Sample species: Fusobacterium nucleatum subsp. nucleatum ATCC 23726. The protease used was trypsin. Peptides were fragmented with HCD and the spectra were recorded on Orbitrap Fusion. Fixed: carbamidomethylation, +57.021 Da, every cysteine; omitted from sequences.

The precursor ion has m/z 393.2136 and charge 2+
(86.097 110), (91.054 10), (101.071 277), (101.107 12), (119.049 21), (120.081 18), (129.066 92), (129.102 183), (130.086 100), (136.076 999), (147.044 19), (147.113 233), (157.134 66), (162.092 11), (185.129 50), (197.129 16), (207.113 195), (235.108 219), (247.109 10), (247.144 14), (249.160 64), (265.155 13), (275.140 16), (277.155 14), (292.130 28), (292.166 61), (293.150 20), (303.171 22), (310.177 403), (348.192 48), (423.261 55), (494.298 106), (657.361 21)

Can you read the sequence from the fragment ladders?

The precursor at m/z 393.2136 with charge 2+ has a neutral mass of 784.413 Da.

Series: y; read from: C-terminus; start: water plus a proton (19.018):
y1 147.113: +128.095 = K
y2 310.177: +163.064 = Y
y3 423.261: +113.084 = L/I
y4 494.298: +71.037 = A
y5 657.361: +163.063 = Y
Intact peptide (MH+) less the final y ion: 128.06 = possibly Q, or A + G (order not shown)

The b ions, taken from the N-terminus, build up from a proton (1.007):
b? 129.066: +128.059 = possibly Q, or A + G (order not shown)
b? 292.130: +163.064 = Y

Combined: [gap 128.059]YALYK. These steps give only the mass of each gap. Mass does not tell L from I, so L stands for either.

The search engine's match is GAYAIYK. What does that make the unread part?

- GA: calculated 128.059, observed 128.059
Calculated mass 784.412 Da; observed 784.413 Da.

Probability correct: 0.99
Peak assignments: {"imm(Y)": 136.08, "y2": 310.18, "a2": 101.07, "y1": 147.11, "int. AY": 235.11, "int. AY-CO": 207.11, "y1-H2O": 129.10, "imm(L/I)": 86.10, "y4": 494.30, "y1-NH3": 130.09, "b2": 129.07, "int. AI-CO": 157.13, "int. IY-CO": 249.16, "y2-H2O": 292.17, "y3": 423.26, "int. AI": 185.13, "int. YAI": 348.19, "b3": 292.13, "y5": 657.36, "y2-NH3": 293.15, "int. IY": 277.16, "imm(K)": 101.11}